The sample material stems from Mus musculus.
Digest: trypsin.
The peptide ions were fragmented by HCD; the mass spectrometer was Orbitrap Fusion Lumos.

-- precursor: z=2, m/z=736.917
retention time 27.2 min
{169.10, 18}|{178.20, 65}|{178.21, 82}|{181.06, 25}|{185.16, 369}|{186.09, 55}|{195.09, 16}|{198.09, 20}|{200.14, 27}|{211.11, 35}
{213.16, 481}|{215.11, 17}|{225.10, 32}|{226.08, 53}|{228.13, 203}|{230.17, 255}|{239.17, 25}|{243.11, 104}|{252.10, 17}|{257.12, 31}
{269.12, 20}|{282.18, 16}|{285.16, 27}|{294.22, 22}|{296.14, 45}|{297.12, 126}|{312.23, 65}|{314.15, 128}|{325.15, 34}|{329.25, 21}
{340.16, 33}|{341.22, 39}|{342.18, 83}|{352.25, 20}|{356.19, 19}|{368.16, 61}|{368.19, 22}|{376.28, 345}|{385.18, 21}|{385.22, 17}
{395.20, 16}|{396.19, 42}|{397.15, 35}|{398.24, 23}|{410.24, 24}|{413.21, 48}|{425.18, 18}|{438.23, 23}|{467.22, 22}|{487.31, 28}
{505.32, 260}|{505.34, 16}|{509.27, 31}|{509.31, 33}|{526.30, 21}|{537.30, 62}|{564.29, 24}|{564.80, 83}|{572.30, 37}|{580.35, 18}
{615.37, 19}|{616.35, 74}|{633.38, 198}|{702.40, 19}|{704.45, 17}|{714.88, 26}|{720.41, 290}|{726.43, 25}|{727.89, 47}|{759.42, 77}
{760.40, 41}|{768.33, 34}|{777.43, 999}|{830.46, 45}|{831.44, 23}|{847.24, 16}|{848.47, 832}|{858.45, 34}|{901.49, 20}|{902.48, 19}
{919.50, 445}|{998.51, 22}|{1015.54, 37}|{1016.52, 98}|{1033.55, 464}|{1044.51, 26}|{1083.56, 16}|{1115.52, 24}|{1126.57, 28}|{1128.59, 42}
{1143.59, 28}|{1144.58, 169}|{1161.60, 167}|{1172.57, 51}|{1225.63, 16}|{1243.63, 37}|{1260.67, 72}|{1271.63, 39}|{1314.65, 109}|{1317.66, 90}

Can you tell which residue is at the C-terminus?
Lysine [K].

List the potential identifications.
* VLVQNAAGSQEK(tmt) 99%

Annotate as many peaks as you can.
185.16 is a2 | 186.09 is internal NA | 200.14 is internal VQ-CO | 213.16 is b2 | 215.11 is internal QN-CO | 228.13 is internal VQ | 230.17 is intact tag | 243.11 is internal QN | 257.12 is internal NAA | 294.22 is b3-H2O | 312.23 is b3 | 314.15 is internal QNA | 341.22 is internal LVQ | 342.18 is internal VQN | 376.28 is y1 | 385.18 is internal QNAA | 413.21 is internal VQNA | 487.31 is y2-H2O | 505.32 is y2 | 537.30 is b5-NH3 | 572.30 is y9-H2O^2+ | 615.37 is y3-H2O | 616.35 is y3-NH3 | 633.38 is y3 | 702.40 is y4-H2O | 720.41 is y4 | 759.42 is y5-H2O | 760.40 is y5-NH3 | 777.43 is y5 | 830.46 is y6-H2O | 831.44 is y6-NH3 | 848.47 is y6 | 901.49 is y7-H2O | 902.48 is y7-NH3 | 919.50 is y7 | 1015.54 is y8-H2O | 1016.52 is y8-NH3 | 1033.55 is y8 | 1143.59 is y9-H2O | 1144.58 is y9-NH3 | 1161.60 is y9 | 1260.67 is y10